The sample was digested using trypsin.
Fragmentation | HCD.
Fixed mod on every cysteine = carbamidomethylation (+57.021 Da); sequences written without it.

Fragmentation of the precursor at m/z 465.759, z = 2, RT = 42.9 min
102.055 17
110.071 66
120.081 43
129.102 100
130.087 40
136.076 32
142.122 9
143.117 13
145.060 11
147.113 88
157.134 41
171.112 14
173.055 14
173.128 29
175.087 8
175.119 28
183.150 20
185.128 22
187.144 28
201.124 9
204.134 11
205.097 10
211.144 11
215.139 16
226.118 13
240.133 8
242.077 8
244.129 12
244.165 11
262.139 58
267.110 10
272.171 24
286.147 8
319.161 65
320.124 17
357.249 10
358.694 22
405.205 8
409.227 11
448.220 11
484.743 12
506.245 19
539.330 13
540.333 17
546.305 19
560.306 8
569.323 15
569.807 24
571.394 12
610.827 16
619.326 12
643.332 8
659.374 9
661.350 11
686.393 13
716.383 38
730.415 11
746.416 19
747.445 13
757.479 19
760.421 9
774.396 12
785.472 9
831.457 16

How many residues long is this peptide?
Number of residues: 8.

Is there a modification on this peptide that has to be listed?
No, none.

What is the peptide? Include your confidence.
ITPITEEK (secure)

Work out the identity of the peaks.
147.11 (y1 +K); 506.25 (y4 +TEE); 619.33 (y5 +I); 716.38 (y6 +P); 358.69 (y6^2); 215.14 (b2 +IT); 129.10 (y1-H2O); 130.09 (y1-NH3); 187.14 (a2); 102.06 (imm. E)

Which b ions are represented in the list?
b2.

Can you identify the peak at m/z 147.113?
The ion observed at m/z 147.113 is y1. It represents the last residue (K), charge 1+.

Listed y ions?
y1, y4, y5 and y6.